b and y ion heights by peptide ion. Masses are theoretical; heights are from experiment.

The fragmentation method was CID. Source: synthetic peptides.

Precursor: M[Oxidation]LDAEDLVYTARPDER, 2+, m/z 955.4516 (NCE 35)
304.162	37	y2
376.154	1	b3
419.188	1	y3
447.191	1	b4
504.249	2	y8^2+
516.241	9	y4
553.783	1	y9^2+
576.233	2	b5
610.325	34	y10^2+
667.839	12	y11^2+
672.342	2	y5
691.260	11	b6
697.835	1	b12^2+
732.360	6	y12^2+
743.379	4	y6
746.361	1	b13^2+
767.878	100	y13^2+
803.875	3	b14^2+
825.392	16	y14^2+
844.427	5	y7
881.934	7	y15^2+
903.413	5	b8
1007.490	8	y8
1066.476	2	b9
1106.559	3	y9
1219.643	22	y10
1238.561	1	b11
1334.670	3	y11
1394.662	7	b12
1463.713	1	y12
1491.715	1	b13
1534.750	1	y13
1606.742	69	b14
1649.777	2	y14
1735.784	8	b15
1762.861	1	y15

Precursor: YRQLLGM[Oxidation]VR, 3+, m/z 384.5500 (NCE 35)
175.119	1	y1
211.115	1	y3^2+
224.619	1	b3^2+
239.626	8	y4^2+
274.187	3	y2
281.161	13	b4^2+
296.168	12	y5^2+
320.172	2	b2
337.703	63	b5^2+
352.710	5	y6^2+
366.214	9	b6^2+
416.739	1	y7^2+
421.223	5	y3
439.731	2	b7^2+
448.230	9	b3
478.244	100	y4
489.266	1	b8^2+
494.790	3	y8^2+
561.314	27	b4
591.328	15	y5
674.398	4	b5
704.412	1	y6
731.420	1	b6
878.455	1	b7

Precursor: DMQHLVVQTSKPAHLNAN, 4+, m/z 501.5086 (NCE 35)
204.098	5	y2
247.075	25	b2
256.600	3	b4^2+
313.142	6	b5^2+
318.141	3	y3
320.164	2	y6^2+
351.521	3	y10^3+
362.676	27	b6^2+
375.133	6	b3
412.210	52	b7^2+
423.220	10	b11^3+
427.230	50	y12^3+
431.225	11	y4
455.571	27	b12^3+
460.253	11	y13^3+
476.239	41	b8^2+
476.254	41	y9^2+
479.250	17	b13^3+
497.947	1	y14^3+
512.192	10	b4
524.937	34	b14^3+
526.763	24	b9^2+
526.778	24	y10^2+
562.631	66	b15^3+
568.284	54	y5
570.279	26	b10^2+
590.807	58	y11^2+
600.646	80	b16^3+
634.327	17	b11^2+
639.321	10	y6
640.341	100	y12^2+
689.875	12	y13^2+
718.372	7	b13^2+
724.345	52	b6
736.374	7	y7
746.418	8	y14^2+
786.901	4	b14^2+
814.947	2	y15^2+
823.413	10	b7
843.443	2	b15^2+
864.469	2	y8
878.976	1	y16^2+
900.465	1	b16^2+
944.497	1	y17^2+
951.472	2	b8
951.501	2	y9
1052.519	1	b9
1052.548	1	y10
1139.551	1	b10
1267.646	1	b11

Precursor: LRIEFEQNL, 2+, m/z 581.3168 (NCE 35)
246.145	21	y2
270.192	12	b2
330.197	1	b5^2+
374.203	15	y3
383.277	5	b3
394.719	3	b6^2+
458.748	10	b7^2+
503.246	18	y4
512.319	40	b4
515.769	100	b8^2+
524.775	9	y8^2+
650.314	21	y5
659.388	37	b5
779.357	4	y6
788.430	45	b6
892.441	15	y7
916.489	64	b7
1030.532	12	b8
1048.542	1	y8

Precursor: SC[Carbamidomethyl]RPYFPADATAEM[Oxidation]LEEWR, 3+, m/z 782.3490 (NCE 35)
248.070	1	b2
251.116	1	b4^2+
310.145	1	y4^2+
361.198	25	y2
404.171	2	b3
406.181	1	b6^2+
440.205	2	y6^2+
454.708	2	b7^2+
490.226	43	b8^2+
490.241	43	y3
501.224	2	b4
504.726	3	y7^2+
540.245	11	y8^2+
547.740	5	b9^2+
583.258	16	b10^2+
590.769	6	y9^2+
619.283	31	y4
626.287	16	y10^2+
633.782	23	b11^2+
664.287	7	b5
669.301	26	b12^2+
683.801	4	y11^2+
732.367	18	y5
733.822	25	b13^2+
767.846	19	y13^2+
807.340	21	b14^2+
811.356	11	b6
841.380	3	y14^2+
863.882	40	b15^2+
879.403	13	y6
908.408	3	b7
922.912	2	y15^2+
928.403	100	b16^2+
971.438	1	y16^2+
979.445	9	b8
1008.445	34	y7
1049.489	8	y17^2+
1079.483	10	y8
1094.472	7	b9
1129.504	1	y18^2+
1165.510	7	b10
1180.530	9	y9
1251.567	13	y10
1266.557	2	b11
1337.594	3	b12
1366.594	1	y11
1437.631	1	y12
1466.637	1	b13
1726.756	1	b15
1844.816	1	y15

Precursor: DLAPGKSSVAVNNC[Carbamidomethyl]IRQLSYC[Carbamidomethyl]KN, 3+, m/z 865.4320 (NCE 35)
261.156	2	y2
300.155	3	b3
335.182	1	b7^2+
336.145	1	y5^2+
397.208	1	b4
421.186	4	y3
428.232	1	b9^2+
454.230	1	b5
513.285	1	b11^2+
570.306	1	b12^2+
582.325	1	b6
584.250	2	y4
591.308	1	y9^2+
627.328	5	b13^2+
669.357	3	b7
671.282	8	y5
671.324	8	y10^2+
707.343	3	b14^2+
728.345	5	y11^2+
756.389	3	b8
763.885	3	b15^2+
784.366	5	y6
785.367	9	y12^2+
834.901	8	y13^2+
841.936	7	b16^2+
855.457	3	b9
870.419	5	y14^2+
905.965	4	b17^2+
912.424	2	y7
919.954	7	y15^2+
926.494	2	b10
962.507	5	b18^2+
963.470	13	y16^2+
1006.023	7	b19^2+
1006.986	45	y17^2+
1025.563	2	b11
1068.526	3	y8
1071.033	5	y18^2+
1087.555	10	b20^2+
1099.544	13	y19^2+
1139.605	32	b12
1148.070	100	y20^2+
1167.570	17	b21^2+
1181.609	2	y9
1183.589	10	y21^2+
1231.618	6	b22^2+
1253.648	1	b13
1341.640	1	y10
1413.679	1	b14
1455.683	1	y11
1526.763	1	b15
1569.726	1	y12
1668.794	1	y13
1739.832	1	y14
1810.923	1	b17
1838.900	1	y15
1925.932	1	y16